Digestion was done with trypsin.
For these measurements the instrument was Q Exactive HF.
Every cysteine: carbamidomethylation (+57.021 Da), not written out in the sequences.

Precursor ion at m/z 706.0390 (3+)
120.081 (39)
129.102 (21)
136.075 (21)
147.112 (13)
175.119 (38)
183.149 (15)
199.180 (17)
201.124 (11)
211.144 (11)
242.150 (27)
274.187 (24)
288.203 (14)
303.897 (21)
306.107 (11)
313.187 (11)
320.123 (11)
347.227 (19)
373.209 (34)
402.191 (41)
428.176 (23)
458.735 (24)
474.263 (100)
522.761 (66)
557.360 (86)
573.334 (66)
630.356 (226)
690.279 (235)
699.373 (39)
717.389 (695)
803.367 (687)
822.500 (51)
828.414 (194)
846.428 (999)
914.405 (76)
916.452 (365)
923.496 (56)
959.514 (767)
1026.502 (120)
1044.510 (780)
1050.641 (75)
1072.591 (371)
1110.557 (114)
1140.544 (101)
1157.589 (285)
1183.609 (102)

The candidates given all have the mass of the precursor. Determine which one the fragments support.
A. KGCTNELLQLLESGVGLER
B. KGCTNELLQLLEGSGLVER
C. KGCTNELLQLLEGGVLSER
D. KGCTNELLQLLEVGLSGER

Answer: A

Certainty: high
Annotation: y8 at 846.428, b9 at 1044.510, y9 at 959.514, y7 at 717.389, b7 at 803.367, y10 at 1072.591, b8 at 916.452, b10 at 1157.589, b6 at 690.279, y6 at 630.356, y8-H2O at 828.414, b9-H2O at 1026.502, y11-NH3 at 1183.609, y4 at 474.263, b9++ at 522.761, y5 at 573.334, b7++ at 402.191, y7-H2O at 699.373, y1 at 175.119, internal LQ at 242.150, b8++ at 458.735